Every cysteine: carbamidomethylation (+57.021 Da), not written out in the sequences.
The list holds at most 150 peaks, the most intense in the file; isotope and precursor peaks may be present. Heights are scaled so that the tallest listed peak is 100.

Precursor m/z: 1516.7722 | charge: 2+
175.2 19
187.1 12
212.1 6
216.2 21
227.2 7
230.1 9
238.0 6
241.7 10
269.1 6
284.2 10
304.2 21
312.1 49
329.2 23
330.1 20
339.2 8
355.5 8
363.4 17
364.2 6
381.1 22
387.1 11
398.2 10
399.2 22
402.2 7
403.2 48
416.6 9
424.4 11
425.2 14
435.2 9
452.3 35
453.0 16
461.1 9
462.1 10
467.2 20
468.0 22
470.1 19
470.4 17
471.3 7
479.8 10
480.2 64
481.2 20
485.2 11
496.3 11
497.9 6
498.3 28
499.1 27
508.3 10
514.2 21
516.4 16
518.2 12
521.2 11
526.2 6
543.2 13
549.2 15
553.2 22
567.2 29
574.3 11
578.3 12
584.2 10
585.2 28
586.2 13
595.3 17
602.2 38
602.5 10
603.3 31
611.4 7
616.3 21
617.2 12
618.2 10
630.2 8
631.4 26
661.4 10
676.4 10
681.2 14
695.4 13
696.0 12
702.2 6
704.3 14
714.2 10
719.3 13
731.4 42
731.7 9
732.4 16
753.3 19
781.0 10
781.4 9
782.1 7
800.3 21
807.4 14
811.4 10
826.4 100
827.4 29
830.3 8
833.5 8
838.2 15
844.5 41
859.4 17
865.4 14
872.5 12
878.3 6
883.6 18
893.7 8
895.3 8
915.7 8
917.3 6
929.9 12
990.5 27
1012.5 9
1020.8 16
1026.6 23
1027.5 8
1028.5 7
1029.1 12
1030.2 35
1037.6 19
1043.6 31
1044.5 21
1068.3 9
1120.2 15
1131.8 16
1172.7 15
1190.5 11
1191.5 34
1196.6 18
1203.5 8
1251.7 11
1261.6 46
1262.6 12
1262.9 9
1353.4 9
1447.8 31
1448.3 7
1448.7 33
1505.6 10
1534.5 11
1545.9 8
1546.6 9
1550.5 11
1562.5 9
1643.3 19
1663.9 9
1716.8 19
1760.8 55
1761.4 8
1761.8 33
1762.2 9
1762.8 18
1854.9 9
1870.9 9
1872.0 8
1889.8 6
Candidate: QVTSVSQLSDVQPTDWAFQALQSLVER (prob. 98%)
Mods: none; Error: +1.6 ppm; Explained intensity: 31%; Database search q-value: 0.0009; Measured neutral mass: 3031.530 Da
Fragment ions: y1 at 175.2; y2 at 304.2; b3-NH3 at 312.1; b3 at 329.2; b4-H2O at 398.2; b4-NH3 at 399.2; y3 at 403.2; b5-NH3 or y4-H2O at 498.3; y4 at 516.4; a6 at 574.3; b6-H2O at 584.2; b6-NH3 at 585.2; b6-NH3 isotope at 586.2; b6 at 602.2; y6 at 731.4; b8-NH3 or y7-H2O at 826.4; y7 at 844.5; y9-NH3 at 1026.6; y9 at 1043.6; y9 isotope at 1044.5; y10 at 1190.5; y11 at 1261.6; y11 isotope at 1262.6; y12 at 1447.8; y14 at 1663.9; y15 at 1760.8; y16-H2O at 1870.9; y16-H2O isotope at 1872.0

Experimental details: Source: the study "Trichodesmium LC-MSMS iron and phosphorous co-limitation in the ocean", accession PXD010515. The material is from Trichodesmium erythraeum IMS101. Recorded for this sample: strain: IMS101. Peptides were generated by digestion with trypsin. Measured on Orbitrap Fusion. MS2 resolution: low (0.5 m/z tolerance).